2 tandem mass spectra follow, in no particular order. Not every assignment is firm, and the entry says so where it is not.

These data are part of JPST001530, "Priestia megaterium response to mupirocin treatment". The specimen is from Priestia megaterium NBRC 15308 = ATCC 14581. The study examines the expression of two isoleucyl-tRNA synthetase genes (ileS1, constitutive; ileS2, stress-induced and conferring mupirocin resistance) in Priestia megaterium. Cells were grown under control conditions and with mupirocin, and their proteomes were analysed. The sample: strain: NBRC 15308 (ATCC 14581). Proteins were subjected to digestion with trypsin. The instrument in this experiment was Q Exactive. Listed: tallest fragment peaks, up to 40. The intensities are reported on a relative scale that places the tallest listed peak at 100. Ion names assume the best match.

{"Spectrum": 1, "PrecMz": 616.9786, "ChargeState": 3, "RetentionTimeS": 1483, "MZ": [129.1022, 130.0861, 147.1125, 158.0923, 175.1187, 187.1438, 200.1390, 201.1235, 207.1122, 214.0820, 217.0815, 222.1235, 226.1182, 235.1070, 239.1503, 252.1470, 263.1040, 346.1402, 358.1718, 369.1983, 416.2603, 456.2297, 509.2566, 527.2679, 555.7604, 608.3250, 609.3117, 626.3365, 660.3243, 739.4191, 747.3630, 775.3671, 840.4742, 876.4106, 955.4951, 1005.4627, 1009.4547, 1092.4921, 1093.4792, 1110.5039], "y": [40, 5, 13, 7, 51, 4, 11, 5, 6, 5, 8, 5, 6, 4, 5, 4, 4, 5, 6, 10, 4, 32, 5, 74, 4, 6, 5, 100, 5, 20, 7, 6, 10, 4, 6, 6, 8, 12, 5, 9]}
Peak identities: y1-NH3 = 158.0923; y1 = 175.1187; int(SF-CO) = 207.1122; int(DT) = 217.0815; int(SF) = 235.1070; b2-H2O = 239.1503; int(FD) = 263.1040; int(QGAT) = 358.1718; y3 = 369.1983; y4 = 456.2297; y5-H2O = 509.2566; y5 = 527.2679; b11++ = 555.7604; y6-H2O = 608.3250; y6-NH3 = 609.3117; y6 = 626.3365; b7 = 660.3243; y7 = 739.4191; b8 = 747.3630; y8 = 840.4742; y9 = 955.4951; b10 = 1009.4547; b11-H2O = 1092.4921; b11-NH3 = 1093.4792; b11 = 1110.5039
Suggested sequence: KQGATSSSFDTIVASGHR, confident
Elemental formula: C77H125N25O28; Monoisotopic mass: 1847.9126 Da; Intensity explained: 77%; Neutral mass: 1847.914 Da; Residues whose order the peaks leave open: K1-S7, G16-H17

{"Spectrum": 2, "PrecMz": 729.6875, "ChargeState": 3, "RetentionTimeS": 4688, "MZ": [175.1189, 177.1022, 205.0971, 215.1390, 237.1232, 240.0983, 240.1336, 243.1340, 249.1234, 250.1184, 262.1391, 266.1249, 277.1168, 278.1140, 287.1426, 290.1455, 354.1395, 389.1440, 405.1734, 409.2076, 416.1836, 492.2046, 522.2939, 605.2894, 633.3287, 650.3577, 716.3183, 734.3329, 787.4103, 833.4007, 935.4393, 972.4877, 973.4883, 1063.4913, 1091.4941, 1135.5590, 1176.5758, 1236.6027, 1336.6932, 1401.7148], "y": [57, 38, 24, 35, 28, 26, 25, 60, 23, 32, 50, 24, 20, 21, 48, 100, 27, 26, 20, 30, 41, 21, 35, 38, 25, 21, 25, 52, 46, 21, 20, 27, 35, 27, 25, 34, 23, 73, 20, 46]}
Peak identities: y2 = 262.1391; y3 = 409.2076; y4 = 522.2939; y5-NH3 = 633.3287; y5 = 650.3577; y6 = 787.4103; b14++ = 833.4007; y15++ = 935.4393; y8 = 972.4877; y9 = 1135.5590; y10 = 1236.6027
Suggested sequence: LGFEQNYVTYGQHQLFDK, possible; or LGFEQNYVTYGQHQIFDK, possible
Mass alone cannot separate the I and L versions.
Neutral mass: 2186.041 Da